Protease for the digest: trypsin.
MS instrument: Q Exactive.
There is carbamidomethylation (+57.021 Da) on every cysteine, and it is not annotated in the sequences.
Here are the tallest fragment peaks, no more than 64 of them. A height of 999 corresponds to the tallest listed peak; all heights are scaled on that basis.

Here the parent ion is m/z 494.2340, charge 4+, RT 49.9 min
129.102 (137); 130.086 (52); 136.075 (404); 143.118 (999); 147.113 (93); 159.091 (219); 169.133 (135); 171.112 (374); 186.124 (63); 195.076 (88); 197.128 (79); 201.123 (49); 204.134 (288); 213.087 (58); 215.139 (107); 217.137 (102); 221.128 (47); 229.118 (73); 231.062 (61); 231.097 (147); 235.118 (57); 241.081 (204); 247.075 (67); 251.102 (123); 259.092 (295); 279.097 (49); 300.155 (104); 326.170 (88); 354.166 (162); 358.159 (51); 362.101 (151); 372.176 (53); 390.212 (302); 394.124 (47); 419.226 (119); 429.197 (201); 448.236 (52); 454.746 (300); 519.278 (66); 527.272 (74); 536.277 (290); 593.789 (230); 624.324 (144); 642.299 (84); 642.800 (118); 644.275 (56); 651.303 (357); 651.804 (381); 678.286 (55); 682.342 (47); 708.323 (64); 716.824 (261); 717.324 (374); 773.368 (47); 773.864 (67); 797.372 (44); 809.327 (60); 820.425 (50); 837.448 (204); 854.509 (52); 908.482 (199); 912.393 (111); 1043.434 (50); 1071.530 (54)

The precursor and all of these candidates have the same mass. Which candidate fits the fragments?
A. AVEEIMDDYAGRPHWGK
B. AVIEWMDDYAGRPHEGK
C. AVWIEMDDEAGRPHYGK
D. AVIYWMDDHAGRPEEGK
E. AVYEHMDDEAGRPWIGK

Option: A; peptide: AVEEIMDDYAGRPHWGK.

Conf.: almost certain, 99%
Annotation: y1 at 147.113, y2 at 204.134, y3 at 390.212, y4 at 527.272, y5 at 624.324, y7 at 837.448, y7++ at 419.226, y8 at 908.482, y8++ at 454.746, y9++ at 536.277, y10++ at 593.789, y11++ at 651.303, y12++ at 716.824, y13++ at 773.368, b2 at 171.112, b3 at 300.155, b4 at 429.197, y1-H2O at 129.102, y1-NH3 at 130.086, y2-H2O at 186.124, y7-NH3 at 820.425, y11-H2O++ at 642.299, a2 at 143.118, VE-CO internal at 201.123, VE internal at 229.118, DD internal at 231.062, EE-CO internal at 231.097, PH internal at 235.118, EE-H2O internal at 241.081, MD internal at 247.075, DY-CO internal at 251.102, EE internal at 259.092, DY internal at 279.097, EEI-H2O internal at 354.166, VEE internal at 358.159, MDD internal at 362.101, EEI internal at 372.176, DDY internal at 394.124, YAGR internal at 448.236, Imm-Y at 136.075, Imm-W at 159.091, y11-H2O++ isotope at 642.800, y11++ isotope at 651.804, y12++ isotope at 717.324, y13++ isotope at 773.864